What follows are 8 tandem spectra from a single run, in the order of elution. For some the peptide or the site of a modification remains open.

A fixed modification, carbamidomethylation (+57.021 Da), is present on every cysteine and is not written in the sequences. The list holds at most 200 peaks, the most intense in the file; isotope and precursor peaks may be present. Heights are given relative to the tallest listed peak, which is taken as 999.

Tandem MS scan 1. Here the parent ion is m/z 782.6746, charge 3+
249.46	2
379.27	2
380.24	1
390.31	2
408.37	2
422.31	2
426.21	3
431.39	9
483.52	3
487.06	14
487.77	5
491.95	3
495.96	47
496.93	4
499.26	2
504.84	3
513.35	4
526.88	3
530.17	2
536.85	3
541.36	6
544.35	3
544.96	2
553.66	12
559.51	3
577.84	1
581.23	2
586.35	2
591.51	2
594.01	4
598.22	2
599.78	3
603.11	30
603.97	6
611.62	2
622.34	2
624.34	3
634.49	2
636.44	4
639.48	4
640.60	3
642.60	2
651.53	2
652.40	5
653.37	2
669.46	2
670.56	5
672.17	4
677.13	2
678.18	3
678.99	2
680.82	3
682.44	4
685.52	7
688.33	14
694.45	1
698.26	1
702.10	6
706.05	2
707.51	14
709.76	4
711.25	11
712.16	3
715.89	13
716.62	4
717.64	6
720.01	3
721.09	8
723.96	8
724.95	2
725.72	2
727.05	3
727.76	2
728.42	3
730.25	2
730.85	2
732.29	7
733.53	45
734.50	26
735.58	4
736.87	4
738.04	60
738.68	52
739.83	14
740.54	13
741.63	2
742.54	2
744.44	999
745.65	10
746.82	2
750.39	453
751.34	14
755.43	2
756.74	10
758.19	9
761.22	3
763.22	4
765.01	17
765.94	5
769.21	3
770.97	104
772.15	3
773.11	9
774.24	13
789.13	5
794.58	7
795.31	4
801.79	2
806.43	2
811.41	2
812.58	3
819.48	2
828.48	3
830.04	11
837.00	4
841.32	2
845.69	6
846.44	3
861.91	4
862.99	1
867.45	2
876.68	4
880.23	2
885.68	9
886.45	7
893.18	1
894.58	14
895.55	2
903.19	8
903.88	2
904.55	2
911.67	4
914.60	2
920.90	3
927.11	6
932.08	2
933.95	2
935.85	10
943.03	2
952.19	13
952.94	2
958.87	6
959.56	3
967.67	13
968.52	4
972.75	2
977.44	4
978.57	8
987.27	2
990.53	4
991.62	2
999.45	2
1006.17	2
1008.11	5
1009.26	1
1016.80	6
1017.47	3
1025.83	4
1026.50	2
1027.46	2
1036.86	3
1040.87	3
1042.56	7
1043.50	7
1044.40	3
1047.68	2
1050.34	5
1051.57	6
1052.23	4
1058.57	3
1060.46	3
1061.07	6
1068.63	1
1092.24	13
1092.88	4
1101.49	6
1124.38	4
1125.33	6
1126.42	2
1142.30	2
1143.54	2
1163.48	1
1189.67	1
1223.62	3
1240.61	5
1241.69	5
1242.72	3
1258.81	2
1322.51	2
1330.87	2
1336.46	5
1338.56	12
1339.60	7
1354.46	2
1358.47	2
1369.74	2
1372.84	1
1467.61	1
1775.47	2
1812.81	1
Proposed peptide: EGKEDEAS[+79.9663]TDVDEKPKETMK (confidence 75%) or EGKEDEAST[+79.9663]DVDEKPKETMK (confidence 15%)
The fragments leave the site open.
Organism: Mus musculus
Labelled peaks (best match): 495.96: y8²⁺; 603.11: y10²⁺; 733.53: y6; 734.50: y6 iso1; 750.39: precursor-H3PO4³⁺

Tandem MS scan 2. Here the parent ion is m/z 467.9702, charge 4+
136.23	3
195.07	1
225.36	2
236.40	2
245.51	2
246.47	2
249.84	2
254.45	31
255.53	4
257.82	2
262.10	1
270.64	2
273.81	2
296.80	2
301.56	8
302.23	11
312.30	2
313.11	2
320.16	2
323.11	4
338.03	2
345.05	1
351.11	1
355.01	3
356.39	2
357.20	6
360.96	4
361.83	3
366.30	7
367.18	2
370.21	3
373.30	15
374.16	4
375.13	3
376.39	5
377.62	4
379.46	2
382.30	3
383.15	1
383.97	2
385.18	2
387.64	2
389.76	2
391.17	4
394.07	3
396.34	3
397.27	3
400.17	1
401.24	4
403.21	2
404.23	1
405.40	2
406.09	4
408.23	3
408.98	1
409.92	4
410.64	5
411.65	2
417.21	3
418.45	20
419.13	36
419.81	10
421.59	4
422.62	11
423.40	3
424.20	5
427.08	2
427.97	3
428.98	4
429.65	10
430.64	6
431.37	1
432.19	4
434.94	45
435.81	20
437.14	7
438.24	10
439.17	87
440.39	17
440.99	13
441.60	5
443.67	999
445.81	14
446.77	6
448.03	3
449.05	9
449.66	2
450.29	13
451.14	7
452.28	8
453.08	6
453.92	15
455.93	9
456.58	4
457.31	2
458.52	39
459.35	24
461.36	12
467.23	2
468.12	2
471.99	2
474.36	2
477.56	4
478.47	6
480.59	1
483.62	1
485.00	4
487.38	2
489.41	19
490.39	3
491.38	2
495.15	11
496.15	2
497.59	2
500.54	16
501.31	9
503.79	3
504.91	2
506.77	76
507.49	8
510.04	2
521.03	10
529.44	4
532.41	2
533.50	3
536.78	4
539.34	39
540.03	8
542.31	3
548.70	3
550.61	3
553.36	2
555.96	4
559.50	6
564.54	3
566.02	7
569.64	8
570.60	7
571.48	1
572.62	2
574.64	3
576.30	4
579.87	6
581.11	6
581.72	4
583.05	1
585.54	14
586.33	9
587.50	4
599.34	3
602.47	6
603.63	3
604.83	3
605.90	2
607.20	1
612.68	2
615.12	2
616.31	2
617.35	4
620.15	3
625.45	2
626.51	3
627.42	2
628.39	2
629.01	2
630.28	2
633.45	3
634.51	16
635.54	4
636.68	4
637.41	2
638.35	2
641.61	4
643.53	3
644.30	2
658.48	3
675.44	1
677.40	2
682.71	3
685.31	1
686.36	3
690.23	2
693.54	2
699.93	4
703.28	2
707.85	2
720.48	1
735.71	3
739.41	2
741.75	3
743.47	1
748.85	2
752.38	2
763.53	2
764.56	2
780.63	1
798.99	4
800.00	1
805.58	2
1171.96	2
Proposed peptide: RPSES[+79.9663]DKEEELDKVK (confidence 50%) or RPS[+79.9663]ESDKEEELDKVK (confidence 40%)
The fragments leave the site open.
Organism: Mus musculus
Labelled peaks (best match): 254.45: b2; 434.94: y11-H3PO4³⁺; 443.67: precursor-H3PO4⁴⁺; 506.77: y13-H3PO4³⁺

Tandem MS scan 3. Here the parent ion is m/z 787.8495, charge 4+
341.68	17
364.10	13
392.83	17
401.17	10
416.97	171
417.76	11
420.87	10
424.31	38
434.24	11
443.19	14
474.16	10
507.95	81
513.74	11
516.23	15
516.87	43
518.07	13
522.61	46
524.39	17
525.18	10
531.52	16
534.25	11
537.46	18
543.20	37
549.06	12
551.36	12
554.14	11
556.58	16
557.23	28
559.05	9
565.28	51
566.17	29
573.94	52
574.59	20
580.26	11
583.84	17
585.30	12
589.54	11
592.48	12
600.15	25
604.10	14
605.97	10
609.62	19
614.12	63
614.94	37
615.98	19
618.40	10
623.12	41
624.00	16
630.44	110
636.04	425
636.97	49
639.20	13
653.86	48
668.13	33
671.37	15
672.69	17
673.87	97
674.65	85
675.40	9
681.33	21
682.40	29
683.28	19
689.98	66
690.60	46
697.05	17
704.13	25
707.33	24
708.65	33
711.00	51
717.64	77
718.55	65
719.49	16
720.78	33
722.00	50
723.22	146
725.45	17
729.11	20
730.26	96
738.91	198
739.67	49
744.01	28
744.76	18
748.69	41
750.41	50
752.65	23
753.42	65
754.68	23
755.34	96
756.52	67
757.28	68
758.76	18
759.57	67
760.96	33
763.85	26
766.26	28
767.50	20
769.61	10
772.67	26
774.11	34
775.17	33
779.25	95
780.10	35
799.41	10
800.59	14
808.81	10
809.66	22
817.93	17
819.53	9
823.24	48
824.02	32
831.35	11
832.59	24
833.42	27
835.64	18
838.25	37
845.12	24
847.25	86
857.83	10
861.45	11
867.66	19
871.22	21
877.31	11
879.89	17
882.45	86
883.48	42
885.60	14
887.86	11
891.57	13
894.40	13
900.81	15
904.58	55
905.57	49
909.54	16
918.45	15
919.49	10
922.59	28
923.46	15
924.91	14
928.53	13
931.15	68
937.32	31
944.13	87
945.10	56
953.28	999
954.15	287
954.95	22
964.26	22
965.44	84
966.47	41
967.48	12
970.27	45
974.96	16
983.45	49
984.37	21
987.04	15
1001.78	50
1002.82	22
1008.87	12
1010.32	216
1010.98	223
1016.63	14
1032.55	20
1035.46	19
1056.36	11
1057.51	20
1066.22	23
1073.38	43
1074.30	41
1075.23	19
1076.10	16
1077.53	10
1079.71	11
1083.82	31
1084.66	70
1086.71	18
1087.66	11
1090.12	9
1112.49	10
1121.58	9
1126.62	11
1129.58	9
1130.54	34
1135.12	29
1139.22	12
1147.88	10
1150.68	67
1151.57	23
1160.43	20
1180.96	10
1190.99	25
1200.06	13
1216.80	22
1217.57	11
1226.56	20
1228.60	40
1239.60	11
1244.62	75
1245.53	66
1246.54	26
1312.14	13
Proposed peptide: RVS[+79.9663]VCAETFNPDEEEEDNDPRVVHPK (confidence 90%)
Chemical formula: C128H199N38O51PS; Bond coverage: 8 of 25; Organism: Mus musculus; Residues whose order the peaks leave open: R1-C5, P11-D12, E13-D19, P20-K26
Labelled peaks: 416.97: y7²⁺; 424.31: b4-H3PO4; 636.04: y16³⁺; 673.87: y17³⁺; 682.40: b5; 753.42: b6; 832.59: y7; 847.25: y14²⁺; 882.45: b7; 883.48: b7 iso1; 944.13: y16-H2O²⁺; 953.28: y16²⁺; 965.44: b8-H2O or y24³⁺; 983.45: b8; 984.37: b8 iso1; 1010.32: y17²⁺; 1032.55: b9-H3PO4; 1130.54: b9; 1244.62: b10; 1245.53: b10 iso1

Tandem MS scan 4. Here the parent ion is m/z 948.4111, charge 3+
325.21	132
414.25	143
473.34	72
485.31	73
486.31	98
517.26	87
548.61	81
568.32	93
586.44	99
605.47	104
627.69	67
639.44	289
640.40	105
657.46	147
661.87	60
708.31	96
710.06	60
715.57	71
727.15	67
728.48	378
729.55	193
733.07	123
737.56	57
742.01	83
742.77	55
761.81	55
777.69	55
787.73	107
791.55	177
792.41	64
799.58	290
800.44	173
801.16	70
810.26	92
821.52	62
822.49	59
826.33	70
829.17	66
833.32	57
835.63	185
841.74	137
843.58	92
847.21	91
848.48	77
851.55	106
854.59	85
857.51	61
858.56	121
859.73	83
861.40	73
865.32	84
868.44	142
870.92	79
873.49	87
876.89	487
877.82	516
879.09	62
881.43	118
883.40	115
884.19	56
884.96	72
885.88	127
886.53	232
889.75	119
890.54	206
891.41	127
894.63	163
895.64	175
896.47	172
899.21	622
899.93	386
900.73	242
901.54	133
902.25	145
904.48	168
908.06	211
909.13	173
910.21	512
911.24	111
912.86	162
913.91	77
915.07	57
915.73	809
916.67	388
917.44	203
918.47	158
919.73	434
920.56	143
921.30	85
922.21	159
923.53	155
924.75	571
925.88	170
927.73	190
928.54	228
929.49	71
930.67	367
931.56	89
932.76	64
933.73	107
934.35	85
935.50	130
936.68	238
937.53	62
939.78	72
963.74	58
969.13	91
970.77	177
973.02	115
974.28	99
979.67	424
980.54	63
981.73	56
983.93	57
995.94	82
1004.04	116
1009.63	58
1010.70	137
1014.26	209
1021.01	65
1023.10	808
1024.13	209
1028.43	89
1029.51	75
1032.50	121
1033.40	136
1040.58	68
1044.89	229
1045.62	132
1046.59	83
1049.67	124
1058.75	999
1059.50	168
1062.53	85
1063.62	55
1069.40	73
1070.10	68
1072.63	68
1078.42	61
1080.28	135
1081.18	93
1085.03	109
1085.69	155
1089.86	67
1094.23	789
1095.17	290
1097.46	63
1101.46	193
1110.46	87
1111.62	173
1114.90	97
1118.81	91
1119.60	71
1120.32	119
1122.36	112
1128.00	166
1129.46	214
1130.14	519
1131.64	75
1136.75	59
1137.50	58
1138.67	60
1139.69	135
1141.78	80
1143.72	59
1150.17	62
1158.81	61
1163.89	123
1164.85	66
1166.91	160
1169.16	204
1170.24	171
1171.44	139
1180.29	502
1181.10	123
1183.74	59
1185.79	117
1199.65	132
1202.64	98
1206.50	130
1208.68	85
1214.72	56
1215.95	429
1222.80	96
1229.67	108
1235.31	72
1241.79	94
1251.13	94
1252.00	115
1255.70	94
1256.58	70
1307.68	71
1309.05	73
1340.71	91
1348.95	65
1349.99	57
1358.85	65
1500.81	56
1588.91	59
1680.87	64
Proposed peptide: [+42.0106]-AASAAATAAASAATAASAASGS[+79.9663]PGSGEGSAGGEK (confidence 55%) or [+42.0106]-AASAAATAAASAATAASAAS[+79.9663]GSPGSGEGSAGGEK (confidence 20%) or [+42.0106]-AASAAATAAASAATAAS[+79.9663]AASGSPGSGEGSAGGEK (confidence 10%)
The fragments leave the site open.
Organism: Mus musculus
Labelled peaks (best match): 325.21: b4-H2O; 414.25: b5; 485.31: b6; 568.32: b7-H2O; 586.44: b7; 605.47: y7; 639.44: b8-H2O; 640.40: b8-H2O iso1; 657.46: b8; 715.57: b18²⁺; 728.48: b9; 729.55: b9 iso1; 791.55: y9; 792.41: y9 iso1; 799.58: b10; 800.44: b10 iso1; 857.51: b22-H3PO4²⁺; 861.40: y10-NH3; 886.53: b11; 915.73: precursor-H3PO4³⁺; 930.67: y23-H3PO4²⁺; 935.50: y11; 979.67: y23²⁺; 1009.63: y25-H3PO4²⁺; 1023.10: y24²⁺; 1032.50: y12; 1058.75: y25²⁺; 1094.23: y26²⁺; 1120.32: b27²⁺; 1129.46: b14 or y27²⁺; 1180.29: y28²⁺; 1199.65: y13; 1215.95: y29²⁺; 1251.13: y30²⁺; 1358.85: b17; 1500.81: b19

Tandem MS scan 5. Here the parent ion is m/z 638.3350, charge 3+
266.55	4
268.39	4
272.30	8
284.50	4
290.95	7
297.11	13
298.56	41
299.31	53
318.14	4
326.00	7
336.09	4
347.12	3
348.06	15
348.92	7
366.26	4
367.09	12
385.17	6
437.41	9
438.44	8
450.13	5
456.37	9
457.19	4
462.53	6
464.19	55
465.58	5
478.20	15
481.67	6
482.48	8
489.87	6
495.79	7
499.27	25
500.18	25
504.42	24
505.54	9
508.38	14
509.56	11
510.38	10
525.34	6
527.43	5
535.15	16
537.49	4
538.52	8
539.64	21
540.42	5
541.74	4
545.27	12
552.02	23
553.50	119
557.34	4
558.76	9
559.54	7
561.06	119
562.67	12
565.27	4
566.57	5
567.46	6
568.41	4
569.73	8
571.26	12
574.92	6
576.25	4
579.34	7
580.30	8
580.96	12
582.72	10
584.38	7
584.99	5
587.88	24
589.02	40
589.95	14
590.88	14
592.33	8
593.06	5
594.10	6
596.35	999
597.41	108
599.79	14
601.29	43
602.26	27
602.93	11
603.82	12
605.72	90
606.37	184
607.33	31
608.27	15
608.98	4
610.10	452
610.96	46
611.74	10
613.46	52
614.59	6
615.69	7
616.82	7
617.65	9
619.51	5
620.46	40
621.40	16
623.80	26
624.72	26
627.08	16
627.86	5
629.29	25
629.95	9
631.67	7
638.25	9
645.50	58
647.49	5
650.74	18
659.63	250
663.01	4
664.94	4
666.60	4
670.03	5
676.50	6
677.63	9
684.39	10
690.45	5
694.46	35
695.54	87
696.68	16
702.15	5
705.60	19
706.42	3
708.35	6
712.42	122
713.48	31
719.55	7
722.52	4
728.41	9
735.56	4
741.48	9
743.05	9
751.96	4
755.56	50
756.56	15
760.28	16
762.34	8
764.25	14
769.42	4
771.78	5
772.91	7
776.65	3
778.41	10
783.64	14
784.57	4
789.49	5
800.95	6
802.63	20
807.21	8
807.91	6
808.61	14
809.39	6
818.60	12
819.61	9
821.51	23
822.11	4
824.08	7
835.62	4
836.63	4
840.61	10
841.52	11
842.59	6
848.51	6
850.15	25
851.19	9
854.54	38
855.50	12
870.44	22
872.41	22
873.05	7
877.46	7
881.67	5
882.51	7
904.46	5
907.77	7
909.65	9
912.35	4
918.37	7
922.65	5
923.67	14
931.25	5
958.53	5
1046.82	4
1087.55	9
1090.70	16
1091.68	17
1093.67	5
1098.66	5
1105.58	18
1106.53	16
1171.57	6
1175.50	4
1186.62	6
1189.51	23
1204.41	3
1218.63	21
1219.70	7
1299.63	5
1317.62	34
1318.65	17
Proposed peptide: AAS[+79.9663]PAKPSSLDLVPNLPR (confidence 98%)
Chemical formula: C81H138N23O28P; Bond coverage: 3 of 17; Organism: Mus musculus; Residues whose order the peaks leave open: A1-L12, N15-R18
Labelled peaks: 499.27: y4; 504.42: b11-H3PO4²⁺; 553.50: b11²⁺ or y10-H2O²⁺; 561.06: b12-H3PO4²⁺; 596.35: y5; 597.41: y5 iso1; 610.10: b12²⁺; 645.50: y12-H2O²⁺; 659.63: b13²⁺; 695.54: y6; 696.68: y6 iso1; 1218.63: b12; 1317.62: b13; 1318.65: b13 iso1

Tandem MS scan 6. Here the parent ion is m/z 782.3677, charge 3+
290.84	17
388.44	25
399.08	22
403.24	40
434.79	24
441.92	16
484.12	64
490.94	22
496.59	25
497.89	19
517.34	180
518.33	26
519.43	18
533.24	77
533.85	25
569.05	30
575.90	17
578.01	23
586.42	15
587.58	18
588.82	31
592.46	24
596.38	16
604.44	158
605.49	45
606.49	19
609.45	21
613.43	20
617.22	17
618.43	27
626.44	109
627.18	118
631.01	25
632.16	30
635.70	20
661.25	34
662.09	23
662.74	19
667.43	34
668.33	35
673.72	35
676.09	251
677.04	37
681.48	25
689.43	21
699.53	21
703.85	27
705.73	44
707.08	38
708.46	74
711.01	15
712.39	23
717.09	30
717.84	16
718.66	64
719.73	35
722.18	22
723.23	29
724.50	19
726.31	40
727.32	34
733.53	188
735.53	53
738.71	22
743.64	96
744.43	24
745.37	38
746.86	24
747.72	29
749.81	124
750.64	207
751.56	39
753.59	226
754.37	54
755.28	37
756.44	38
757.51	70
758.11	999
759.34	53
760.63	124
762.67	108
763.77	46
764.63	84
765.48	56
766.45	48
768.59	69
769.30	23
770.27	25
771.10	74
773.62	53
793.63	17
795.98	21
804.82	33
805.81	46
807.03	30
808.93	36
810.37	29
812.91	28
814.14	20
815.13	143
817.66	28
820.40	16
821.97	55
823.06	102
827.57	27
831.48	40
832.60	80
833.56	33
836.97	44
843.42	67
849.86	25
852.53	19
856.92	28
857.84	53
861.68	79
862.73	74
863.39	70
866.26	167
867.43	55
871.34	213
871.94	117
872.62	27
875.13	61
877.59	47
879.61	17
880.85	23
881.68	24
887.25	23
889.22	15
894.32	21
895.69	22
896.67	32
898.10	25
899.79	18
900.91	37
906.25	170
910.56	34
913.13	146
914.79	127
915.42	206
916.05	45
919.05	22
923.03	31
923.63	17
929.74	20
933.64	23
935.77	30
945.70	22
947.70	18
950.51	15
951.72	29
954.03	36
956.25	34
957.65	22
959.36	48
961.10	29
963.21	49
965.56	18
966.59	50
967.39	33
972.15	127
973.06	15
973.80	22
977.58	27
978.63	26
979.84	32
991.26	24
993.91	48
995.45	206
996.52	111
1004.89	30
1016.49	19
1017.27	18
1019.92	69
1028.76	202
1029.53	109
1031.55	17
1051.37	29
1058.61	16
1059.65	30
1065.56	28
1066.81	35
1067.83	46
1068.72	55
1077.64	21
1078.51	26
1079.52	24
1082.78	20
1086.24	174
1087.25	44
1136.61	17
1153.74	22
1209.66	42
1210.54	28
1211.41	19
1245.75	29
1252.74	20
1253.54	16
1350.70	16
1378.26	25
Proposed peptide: RGTGGVDT[+79.9663]AAVADVYDISNIDR (confidence 65%) or RGT[+79.9663]GGVDTAAVADVYDISNIDR (confidence 35%)
The fragments leave the site open.
Organism: Mus musculus
Labelled peaks (best match): 403.24: y3; 517.34: y4; 518.33: y4 iso1; 604.44: y5; 605.49: y5 iso1; 626.44: b13²⁺; 627.18: b14-H3PO4²⁺; 676.09: b14²⁺; 749.81: precursor-H3PO4³⁺; 815.13: b16²⁺; 866.26: b18-H3PO4²⁺; 871.34: b17²⁺; 906.25: b18-H2O²⁺; 914.79: b18²⁺; 972.15: b19²⁺; 995.45: y8; 996.52: y8 iso1; 1028.76: b20²⁺; 1065.56: b11; 1086.24: b21²⁺ or y21-H2O²⁺; 1209.66: y10; 1210.54: y10 iso1

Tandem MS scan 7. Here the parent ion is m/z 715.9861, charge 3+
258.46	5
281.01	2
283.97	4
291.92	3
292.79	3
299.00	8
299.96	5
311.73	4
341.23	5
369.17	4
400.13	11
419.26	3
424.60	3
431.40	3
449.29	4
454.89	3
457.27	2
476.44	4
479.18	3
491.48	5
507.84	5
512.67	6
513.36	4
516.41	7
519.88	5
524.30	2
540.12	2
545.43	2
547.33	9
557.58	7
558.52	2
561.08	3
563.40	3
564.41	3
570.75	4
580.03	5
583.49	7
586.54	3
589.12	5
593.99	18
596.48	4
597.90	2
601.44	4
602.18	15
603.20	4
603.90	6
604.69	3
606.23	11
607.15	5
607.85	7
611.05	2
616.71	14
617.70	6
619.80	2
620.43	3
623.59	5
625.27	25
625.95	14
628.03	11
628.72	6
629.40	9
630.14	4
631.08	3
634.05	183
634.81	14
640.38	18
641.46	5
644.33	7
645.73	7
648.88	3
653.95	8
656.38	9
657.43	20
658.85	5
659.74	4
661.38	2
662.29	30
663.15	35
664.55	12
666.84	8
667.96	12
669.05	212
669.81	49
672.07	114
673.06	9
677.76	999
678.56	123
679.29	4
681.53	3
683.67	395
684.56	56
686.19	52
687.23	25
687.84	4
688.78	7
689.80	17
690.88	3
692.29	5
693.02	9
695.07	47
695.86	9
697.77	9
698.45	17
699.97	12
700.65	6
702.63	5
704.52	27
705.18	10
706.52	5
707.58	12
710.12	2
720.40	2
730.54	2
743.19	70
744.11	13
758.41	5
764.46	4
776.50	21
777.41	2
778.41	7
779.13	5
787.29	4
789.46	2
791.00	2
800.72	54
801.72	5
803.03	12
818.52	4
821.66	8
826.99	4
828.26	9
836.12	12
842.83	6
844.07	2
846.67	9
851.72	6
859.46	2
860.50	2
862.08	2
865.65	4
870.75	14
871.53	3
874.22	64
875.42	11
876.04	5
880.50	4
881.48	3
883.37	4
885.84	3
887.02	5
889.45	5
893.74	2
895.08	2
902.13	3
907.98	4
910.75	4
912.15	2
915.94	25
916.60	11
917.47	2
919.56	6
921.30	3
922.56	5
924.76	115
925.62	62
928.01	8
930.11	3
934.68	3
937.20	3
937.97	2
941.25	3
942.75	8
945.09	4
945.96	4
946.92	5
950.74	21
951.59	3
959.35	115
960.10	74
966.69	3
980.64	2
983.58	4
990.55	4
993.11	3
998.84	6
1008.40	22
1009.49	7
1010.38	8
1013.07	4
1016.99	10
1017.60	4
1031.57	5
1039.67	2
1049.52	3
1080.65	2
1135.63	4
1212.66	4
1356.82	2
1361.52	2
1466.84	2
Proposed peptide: YKAISEELDHALNDM[+15.9949]TS[+79.9663]I (confidence 80%) or YKAISEELDHALNDM[+15.9949]T[+79.9663]SI (confidence 15%)
The fragments leave the site open.
Organism: Mus musculus
Labelled peaks (best match): 662.29: y5; 663.15: y11²⁺; 677.76: b12-NH3²⁺; 683.67: precursor-H3PO4³⁺; 686.19: b12²⁺; 776.50: y6; 777.41: y6 iso1; 800.72: b14²⁺; 874.22: b15²⁺; 924.76: b16²⁺; 959.35: b17-H3PO4²⁺; 1008.40: b17²⁺

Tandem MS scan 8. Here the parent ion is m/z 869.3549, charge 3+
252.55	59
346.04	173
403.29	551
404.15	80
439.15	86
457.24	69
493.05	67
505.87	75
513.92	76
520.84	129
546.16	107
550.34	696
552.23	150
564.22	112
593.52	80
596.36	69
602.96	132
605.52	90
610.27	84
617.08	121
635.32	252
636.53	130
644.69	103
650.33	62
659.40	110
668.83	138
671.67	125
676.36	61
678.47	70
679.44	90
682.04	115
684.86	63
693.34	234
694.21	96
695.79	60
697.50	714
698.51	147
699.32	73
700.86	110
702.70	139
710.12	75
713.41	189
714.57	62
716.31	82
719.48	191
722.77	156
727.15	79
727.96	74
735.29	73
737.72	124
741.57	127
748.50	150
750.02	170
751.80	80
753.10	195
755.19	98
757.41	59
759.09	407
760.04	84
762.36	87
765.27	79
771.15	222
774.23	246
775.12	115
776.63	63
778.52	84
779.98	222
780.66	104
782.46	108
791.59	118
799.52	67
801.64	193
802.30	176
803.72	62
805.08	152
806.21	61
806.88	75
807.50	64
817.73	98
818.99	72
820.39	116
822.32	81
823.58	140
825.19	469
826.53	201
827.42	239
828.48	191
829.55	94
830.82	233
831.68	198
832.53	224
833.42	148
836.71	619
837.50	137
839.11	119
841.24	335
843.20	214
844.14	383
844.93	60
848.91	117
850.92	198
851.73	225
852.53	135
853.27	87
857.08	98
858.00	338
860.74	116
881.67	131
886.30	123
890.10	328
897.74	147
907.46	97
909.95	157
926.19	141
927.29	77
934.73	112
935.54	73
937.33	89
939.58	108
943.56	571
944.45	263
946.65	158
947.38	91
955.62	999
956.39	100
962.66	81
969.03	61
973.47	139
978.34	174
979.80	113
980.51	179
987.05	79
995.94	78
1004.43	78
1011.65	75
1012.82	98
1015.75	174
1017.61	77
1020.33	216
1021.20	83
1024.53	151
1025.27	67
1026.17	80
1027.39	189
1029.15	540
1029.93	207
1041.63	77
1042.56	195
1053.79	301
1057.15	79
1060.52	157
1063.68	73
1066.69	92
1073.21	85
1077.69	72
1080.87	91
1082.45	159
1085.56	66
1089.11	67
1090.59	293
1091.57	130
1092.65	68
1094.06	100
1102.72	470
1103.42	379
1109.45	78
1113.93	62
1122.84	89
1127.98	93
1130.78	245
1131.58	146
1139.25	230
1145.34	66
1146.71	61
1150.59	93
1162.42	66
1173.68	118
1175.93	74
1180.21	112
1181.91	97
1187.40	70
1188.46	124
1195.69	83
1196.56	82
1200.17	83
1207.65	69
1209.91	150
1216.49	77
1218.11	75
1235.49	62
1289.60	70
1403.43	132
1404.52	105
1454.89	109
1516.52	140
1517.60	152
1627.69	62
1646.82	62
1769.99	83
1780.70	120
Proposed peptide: EGGSGS[+79.9663]PSFSSPMDIFDMFFGGGGR (confidence 75%) or EGGS[+79.9663]GSPSFSSPMDIFDMFFGGGGR (confidence 15%) or EGGSGSPS[+79.9663]FSSPMDIFDMFFGGGGR (confidence 5%)
The fragments leave the site open.
Organism: Mus musculus
Labelled peaks (best match): 403.29: y5; 404.15: y5 iso1; 457.24: b6-H3PO4; 550.34: y6; 679.44: y7-H2O; 697.50: y7; 698.51: y7 iso1; 710.12: b15-H3PO4²⁺; 759.09: b15²⁺; 774.23: y14²⁺; 817.73: y15²⁺; 828.48: y8; 829.55: y8 iso1; 832.53: b16²⁺; 836.71: precursor-H3PO4³⁺; 841.24: b17-H3PO4²⁺; 886.30: b9; 890.10: b17²⁺; 934.73: y17²⁺; 943.56: y9; 944.45: y9 iso1; 955.62: b18²⁺; 969.03: y18-H2O²⁺; 973.47: b10; 1029.15: b19²⁺; 1053.79: b20-H3PO4²⁺; 1060.52: b11; 1090.59: y10; 1091.57: y10 iso1; 1102.72: b20²⁺; 1207.65: b24-H2O²⁺; 1216.49: b24²⁺

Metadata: The sample analysed here came from Mus musculus. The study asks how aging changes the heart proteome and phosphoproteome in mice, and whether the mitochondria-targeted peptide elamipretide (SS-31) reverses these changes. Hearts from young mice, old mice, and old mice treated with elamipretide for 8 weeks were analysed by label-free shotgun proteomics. Experimental condition: material: heart; extract: phosphopeptide enrichment (Fe-IMAC); method: LTQ Orbitrap Velos, CID ion trap MS/MS. The digestion used trypsin. Fragmentation was carried out by CID. Fragment masses are of low resolution, good to about 0.5 m/z.